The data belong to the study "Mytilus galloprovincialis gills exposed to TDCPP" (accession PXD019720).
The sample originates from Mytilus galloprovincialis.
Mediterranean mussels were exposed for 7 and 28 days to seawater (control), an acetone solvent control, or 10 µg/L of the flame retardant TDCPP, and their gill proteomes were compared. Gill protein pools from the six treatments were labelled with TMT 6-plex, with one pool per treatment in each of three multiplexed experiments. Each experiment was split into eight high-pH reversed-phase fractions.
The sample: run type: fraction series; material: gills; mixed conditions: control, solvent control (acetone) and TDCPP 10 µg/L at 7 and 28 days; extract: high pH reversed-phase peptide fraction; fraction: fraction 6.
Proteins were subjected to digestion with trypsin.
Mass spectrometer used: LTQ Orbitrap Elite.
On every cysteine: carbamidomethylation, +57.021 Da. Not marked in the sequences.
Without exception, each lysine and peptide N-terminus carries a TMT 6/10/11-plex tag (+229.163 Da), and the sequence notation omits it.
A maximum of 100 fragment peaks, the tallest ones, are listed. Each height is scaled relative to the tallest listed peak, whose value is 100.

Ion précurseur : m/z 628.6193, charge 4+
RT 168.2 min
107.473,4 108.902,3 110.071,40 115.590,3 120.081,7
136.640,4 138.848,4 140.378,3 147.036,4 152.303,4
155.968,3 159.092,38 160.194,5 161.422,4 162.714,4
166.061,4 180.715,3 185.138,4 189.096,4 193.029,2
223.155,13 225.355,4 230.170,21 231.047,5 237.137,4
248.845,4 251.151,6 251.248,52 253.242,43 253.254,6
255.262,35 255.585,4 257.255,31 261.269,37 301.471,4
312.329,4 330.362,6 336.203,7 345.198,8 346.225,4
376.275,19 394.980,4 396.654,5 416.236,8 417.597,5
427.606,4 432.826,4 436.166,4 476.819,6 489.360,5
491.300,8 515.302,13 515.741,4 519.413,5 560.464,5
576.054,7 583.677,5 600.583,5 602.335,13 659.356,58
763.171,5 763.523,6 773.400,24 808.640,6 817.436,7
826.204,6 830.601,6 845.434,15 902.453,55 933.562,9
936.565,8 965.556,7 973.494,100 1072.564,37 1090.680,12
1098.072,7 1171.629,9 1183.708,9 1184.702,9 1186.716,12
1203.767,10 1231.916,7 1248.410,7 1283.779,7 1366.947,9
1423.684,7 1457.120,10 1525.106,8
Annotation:
| m/z | ion |
|---|---|
| 973.494 | b8 |
| 659.356 | b5 |
| 902.453 | b7 |
| 110.071 | Imm-H |
| 159.092 | Imm-W |
| 1072.564 | b9 |
| 230.170 | whole tag |
| 376.275 | y1 |
| 845.434 | b6 |
| 515.302 | b3 |
| 602.335 | b4 |
| 223.155 | internal-HI-CO |
| 1090.680 | y5 |
| 1203.767 | y6 |
| 1171.629 | b10 |
| 345.198 | b1 |
| 416.236 | b2 |
| 491.300 | y2 |
| 336.203 | internal-VVH |
| 817.436 | a6 |
| 251.151 | internal-HI |
| 237.137 | internal-VH |
Putative peptide: DAVSGWGAVVHIIEKDK
Conf.: very high
Modifications: only the fixed ones; Precursor mass error: +0.6 ppm; Explained intensity: 48%; Cleavages seen: 14 of 16; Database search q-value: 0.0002; Protein match: Proteasome subunit beta (MGAL_10B071160, A0A8B6BEW3); Taxon: Mytilus galloprovincialis; Observed mass: 2510.448 Da; Residues whose order the peaks leave open: I13-K15